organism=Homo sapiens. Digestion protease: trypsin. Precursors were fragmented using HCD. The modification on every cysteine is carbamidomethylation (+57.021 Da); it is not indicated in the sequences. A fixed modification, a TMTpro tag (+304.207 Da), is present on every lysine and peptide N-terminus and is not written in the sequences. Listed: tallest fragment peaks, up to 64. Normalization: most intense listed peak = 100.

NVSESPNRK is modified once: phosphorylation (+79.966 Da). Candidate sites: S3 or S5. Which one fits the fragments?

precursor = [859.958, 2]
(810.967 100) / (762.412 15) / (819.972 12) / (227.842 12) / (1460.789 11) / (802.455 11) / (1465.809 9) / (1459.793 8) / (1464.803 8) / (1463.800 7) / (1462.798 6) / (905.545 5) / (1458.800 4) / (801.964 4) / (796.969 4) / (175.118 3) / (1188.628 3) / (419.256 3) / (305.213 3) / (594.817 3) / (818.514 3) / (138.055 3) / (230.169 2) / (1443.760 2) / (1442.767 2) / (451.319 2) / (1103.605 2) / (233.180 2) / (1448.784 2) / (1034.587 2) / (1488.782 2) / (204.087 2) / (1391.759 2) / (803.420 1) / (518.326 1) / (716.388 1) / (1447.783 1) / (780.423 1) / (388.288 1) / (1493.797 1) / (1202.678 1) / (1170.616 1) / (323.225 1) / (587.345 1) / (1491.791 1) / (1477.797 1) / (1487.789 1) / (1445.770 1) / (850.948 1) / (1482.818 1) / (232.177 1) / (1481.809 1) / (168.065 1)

It is S3, and not S5, that fits y5+ at 905.545 and y6+ at 1034.587. The modification is placed on S3, which gives NVS[Phospho]ESPNRK.

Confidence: confident
Explained peaks: {"y1+": 451.32, "y4+": 818.51, "y5+": 905.55, "y6+": 1034.59, "b1+": 419.26, "b2+": 518.33, "y7-H3PO4+": 1103.61, "y8-H3PO4+": 1202.68, "b3-H3PO4+": 587.35, "b4-H3PO4+": 716.39, "b5-H3PO4+": 803.42, "b8-H3PO4+": 1170.62, "precursor-H3PO4++": 810.97, "precursor-H2O++": 850.95, "intact tag": 305.21}